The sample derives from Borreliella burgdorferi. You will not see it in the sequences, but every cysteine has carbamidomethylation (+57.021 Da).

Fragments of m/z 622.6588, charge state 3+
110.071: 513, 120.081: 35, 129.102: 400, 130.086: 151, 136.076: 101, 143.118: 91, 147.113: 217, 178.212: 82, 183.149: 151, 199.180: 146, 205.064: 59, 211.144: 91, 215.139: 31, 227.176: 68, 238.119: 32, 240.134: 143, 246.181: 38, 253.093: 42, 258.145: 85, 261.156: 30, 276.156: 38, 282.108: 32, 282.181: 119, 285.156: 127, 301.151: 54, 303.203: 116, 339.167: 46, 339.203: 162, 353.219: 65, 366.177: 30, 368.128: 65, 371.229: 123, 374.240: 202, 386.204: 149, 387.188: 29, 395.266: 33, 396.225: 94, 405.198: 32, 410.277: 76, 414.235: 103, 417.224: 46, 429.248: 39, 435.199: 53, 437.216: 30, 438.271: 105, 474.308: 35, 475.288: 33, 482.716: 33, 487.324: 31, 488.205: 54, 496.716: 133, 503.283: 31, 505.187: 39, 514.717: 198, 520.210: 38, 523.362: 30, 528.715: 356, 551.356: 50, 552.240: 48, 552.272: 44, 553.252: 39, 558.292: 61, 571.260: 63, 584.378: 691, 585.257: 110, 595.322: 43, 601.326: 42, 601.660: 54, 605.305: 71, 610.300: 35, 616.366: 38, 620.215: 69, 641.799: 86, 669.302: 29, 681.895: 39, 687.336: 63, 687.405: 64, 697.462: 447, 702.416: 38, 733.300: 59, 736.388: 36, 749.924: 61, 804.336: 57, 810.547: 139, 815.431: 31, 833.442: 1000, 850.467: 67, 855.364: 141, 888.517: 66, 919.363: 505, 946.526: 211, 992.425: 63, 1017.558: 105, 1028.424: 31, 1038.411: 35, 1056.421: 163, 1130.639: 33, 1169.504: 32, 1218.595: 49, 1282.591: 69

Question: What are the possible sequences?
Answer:
#1 M(ox)GYHDIADHIIPIAGVK (confidence 99%)

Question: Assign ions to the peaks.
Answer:
147.11  y1
246.18  y2
303.20  y3
374.24  y4
487.32  y5
584.38  y6
697.46  y7
810.55  y8
474.31  y9 2+
749.92  y14 2+
205.06  b2
368.13  b3
505.19  b4
620.22  b5
733.30  b6
804.34  b7
919.36  b8
1056.42  b9
528.72  b9 2+
1169.50  b10
585.26  b10 2+
1282.59  b11
641.80  b11 2+
129.10  y1-H2O
130.09  y1-NH3
669.30  b6-CH4SO
855.36  b8-CH4SO
992.43  b9-CH4SO
1038.41  b9-H2O
1218.60  b11-CH4SO
1028.42  a9
601.33  precursor-CH4SO 3+
183.15  internal IP-CO
199.18  internal II-CO
211.14  internal IP
227.18  internal II
253.09  internal HD
282.18  internal PIA
339.20  internal PIAG
366.18  internal HDI
395.27  internal IPIA
437.22  internal HDIA
438.27  internal PIAGV
110.07  H immonium
136.08  Y immonium
601.66  precursor-CH4SO 3+ M+1